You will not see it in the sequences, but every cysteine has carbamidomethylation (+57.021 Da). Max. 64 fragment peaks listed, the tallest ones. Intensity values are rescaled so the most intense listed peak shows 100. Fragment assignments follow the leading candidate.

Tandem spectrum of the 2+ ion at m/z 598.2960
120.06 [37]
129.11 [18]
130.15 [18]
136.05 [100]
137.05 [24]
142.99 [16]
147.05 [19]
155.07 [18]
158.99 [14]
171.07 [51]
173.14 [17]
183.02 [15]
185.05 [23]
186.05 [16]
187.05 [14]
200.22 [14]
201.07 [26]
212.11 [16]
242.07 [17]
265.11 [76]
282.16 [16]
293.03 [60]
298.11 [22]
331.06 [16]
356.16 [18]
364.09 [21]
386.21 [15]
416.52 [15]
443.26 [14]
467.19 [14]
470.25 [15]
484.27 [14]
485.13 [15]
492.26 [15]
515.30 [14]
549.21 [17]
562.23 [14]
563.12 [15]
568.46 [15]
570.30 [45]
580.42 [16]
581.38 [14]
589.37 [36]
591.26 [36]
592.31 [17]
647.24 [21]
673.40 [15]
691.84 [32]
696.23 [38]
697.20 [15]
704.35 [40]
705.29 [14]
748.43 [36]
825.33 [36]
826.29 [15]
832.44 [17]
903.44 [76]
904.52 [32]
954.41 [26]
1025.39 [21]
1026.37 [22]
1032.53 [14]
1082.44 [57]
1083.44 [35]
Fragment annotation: {"y1": 147.05, "y5": 591.26, "y6": 704.35, "y7": 832.44, "y8": 903.44, "y9": 1032.53, "b2": 293.03, "b3": 364.09, "b4": 492.26, "y1-H2O": 129.11, "a2": 265.11, "precursor-H2O++": 589.37, "y5 isotope": 592.31, "y6 isotope": 705.29, "y8 isotope": 904.52}
Likeliest peptide: YEAQISDLEK - 0.99
Modified residues: none | Elemental formula: C52H82N12O20 | Calculated monoisotopic mass: 1194.5768 Da | Share of listed intensity explained: 30% | Backbone bonds with an ion: 6 of 9 | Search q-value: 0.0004 | Protein match: Myosin-1 (MYO1, P08964) | Position in protein: 1861-1870 | Species: Saccharomyces cerevisiae | Neutral mass: 1194.577 Da | Order not fixed by the main ion series: S6-E9

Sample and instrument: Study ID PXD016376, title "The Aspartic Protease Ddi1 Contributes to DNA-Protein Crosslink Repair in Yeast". This sample is of Saccharomyces cerevisiae origin. Sample conditions: material: chromatin fraction. Enzyme used for proteolysis: trypsin. How were the spectra acquired? On Orbitrap Fusion, using HCD. Low-resolution MS/MS; allow 0.5 m/z on fragment masses.